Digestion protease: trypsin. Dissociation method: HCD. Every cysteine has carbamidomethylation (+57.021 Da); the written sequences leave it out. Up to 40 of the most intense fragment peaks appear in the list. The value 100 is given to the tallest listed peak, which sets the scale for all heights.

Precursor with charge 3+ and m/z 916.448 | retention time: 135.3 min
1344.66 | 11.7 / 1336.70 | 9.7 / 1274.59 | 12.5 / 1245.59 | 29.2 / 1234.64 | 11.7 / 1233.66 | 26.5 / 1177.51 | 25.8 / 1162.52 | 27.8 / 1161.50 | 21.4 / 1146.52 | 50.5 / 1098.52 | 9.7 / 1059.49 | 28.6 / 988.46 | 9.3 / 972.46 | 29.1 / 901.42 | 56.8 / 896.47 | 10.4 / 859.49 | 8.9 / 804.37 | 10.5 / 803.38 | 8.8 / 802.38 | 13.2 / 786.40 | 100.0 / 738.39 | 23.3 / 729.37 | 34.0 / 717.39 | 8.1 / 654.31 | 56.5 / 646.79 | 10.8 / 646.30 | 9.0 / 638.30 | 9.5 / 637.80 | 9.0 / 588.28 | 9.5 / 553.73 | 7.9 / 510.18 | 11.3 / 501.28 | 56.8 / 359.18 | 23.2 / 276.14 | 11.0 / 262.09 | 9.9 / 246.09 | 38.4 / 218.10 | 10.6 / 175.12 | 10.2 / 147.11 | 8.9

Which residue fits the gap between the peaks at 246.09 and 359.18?
The peaks are 113.09 apart, matching leucine or isoleucine (L/I) with residue mass 113.08.

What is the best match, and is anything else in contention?
NMITGAAQM(ox)DGAILVVSSADGPMPQTR
Certainty: confident

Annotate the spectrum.
175.12 [y1]; 218.10 [a2]; 246.09 [b2]; 359.18 [b3]; 501.28 [y4]; 588.28 [b6]; 729.37 [y6]; 786.40 [y7]; 901.42 [y8]; 972.46 [y9]; 1059.49 [y10]; 1146.52 [y11]; 1177.51 [b12]; 1245.59 [y12]; 1344.66 [y13]